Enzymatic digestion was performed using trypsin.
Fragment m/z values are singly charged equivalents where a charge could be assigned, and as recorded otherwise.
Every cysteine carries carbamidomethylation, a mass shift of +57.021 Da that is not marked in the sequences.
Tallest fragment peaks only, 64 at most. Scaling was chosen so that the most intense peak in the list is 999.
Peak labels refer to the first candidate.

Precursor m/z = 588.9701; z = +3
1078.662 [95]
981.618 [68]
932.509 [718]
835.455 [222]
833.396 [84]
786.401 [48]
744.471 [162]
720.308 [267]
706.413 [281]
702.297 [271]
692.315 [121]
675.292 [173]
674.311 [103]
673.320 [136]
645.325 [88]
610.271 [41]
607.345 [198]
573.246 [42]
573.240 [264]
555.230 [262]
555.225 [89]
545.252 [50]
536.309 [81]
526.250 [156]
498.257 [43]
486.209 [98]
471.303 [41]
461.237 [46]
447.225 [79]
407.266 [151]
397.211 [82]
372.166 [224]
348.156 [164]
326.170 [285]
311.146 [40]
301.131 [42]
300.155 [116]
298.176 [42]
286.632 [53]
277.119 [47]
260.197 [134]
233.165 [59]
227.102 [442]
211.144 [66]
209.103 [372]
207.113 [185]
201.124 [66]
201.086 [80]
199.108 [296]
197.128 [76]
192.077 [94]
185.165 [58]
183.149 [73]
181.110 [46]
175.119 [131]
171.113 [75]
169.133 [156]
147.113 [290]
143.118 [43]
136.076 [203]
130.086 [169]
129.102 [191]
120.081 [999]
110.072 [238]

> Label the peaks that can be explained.
immonium H (110.072) | immonium F (120.081) | y1-H2O (129.102) | y1-NH3 (130.086) | immonium Y (136.076) | internal VA-CO (143.118) | y1 (147.113) | internal VA (171.113) | a2 (181.110) | internal LP-CO (183.149) | internal PE-CO (199.108) | internal AE (201.086) | b2 (209.103) | internal LP (211.144) | internal PE (227.102) | y2 (260.197) | internal EF (277.119) | internal EVA (300.155) | internal HY (301.131) | internal PEV (326.170) | internal AEF (348.156) | b3 (372.166) | internal PEVA (397.211) | y3 (407.266) | internal VAEF (447.225) | internal AEFI (461.237) | b4 (486.209) | internal PEVAE (526.250) | y4 (536.309) | b5-H2O (555.230) | b5 (573.240) | y5 (607.345) | internal PEVAEF (673.320) | a6 (692.315) | b6-H2O (702.297) | y6 (706.413) | b6 (720.308) | b7 (833.396) | y7 (835.455) | y8 (932.509)

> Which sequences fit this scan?
  AHYNSFLPEVAEFIK (prob. 0.99)

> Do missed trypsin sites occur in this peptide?
Count: 0.